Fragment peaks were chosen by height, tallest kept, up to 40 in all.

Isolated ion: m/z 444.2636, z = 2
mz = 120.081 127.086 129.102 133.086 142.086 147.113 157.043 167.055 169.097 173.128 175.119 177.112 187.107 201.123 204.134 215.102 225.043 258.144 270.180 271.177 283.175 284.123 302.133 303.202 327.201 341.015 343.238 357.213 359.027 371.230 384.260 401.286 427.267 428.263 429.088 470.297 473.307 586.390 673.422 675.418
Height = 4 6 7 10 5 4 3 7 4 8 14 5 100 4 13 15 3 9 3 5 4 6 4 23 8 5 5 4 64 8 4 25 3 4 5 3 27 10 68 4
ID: N(deam)VSIGIVGK (secure, 99%)
Molecular formula: C39H70N10O13 | Share of listed intensity explained: 62% | Protein match: Proteasome subunit alpha type-1 (PSMA1, P25786) | Organism: Homo sapiens | Neutral mass: 886.513 Da | Order not fixed by the main ion series: N1-V2, G5-I6
Peaks accounted for: [(187.107, "a_2"), (673.422, "y_7"), (473.307, "y_5"), (303.202, "y_3"), (215.102, "b_2"), (204.134, "y_2"), (586.390, "y_6"), (258.144, "int SIG"), (327.201, "int GIVG"), (371.230, "int SIGI"), (173.128, "int SI-CO"), (129.102, "y_1-H2O"), (284.123, "b_3-H2O"), (302.133, "b_3"), (147.113, "y_1"), (357.213, "int VSIG"), (201.123, "int SI"), (270.180, "int GIV")]

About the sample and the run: Species sampled: Homo sapiens. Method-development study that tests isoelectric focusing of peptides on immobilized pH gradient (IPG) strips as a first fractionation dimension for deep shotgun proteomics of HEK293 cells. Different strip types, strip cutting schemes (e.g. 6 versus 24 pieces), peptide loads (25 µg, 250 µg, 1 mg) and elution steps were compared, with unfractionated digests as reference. Sample conditions: run type: fraction series; strain: HEK293; material: cells; fraction: 18. Enzyme: trypsin. Fragmented using HCD.